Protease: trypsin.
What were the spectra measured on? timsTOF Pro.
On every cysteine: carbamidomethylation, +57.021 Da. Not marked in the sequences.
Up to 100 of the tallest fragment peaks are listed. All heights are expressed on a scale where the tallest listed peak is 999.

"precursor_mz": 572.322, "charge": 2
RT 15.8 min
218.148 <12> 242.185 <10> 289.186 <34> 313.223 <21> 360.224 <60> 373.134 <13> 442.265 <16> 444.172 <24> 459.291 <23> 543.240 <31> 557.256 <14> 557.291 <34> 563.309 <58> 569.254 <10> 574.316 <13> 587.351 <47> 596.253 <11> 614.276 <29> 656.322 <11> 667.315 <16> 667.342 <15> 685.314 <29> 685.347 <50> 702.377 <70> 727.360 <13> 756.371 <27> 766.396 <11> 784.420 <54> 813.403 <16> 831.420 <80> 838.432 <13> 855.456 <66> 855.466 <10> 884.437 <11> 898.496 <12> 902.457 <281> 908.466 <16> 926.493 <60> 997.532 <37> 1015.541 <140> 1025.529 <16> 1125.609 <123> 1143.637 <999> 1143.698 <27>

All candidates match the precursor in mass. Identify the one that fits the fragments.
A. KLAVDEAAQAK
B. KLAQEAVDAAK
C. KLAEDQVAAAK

Option: C; peptide: KLAEDQVAAAK. b and y ions with a match: 8 for A, 11 for B and 18 for C.

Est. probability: 0.99
Peak identities: 218.148 y2; 242.185 b2; 289.186 y3; 313.223 b3; 360.224 y4; 373.134 internal EDQ; 442.265 b4; 444.172 internal AEDQ; 459.291 y5; 557.291 b5; 587.351 y6; 667.342 b6-H2O; 685.347 b6; 702.377 y7; 784.420 b7; 813.403 y8-H2O; 831.420 y8; 838.432 b8-NH3; 855.456 b8; 898.496 a9; 902.457 y9; 926.493 b9; 997.532 b10; 1015.541 y10; 1143.637 prec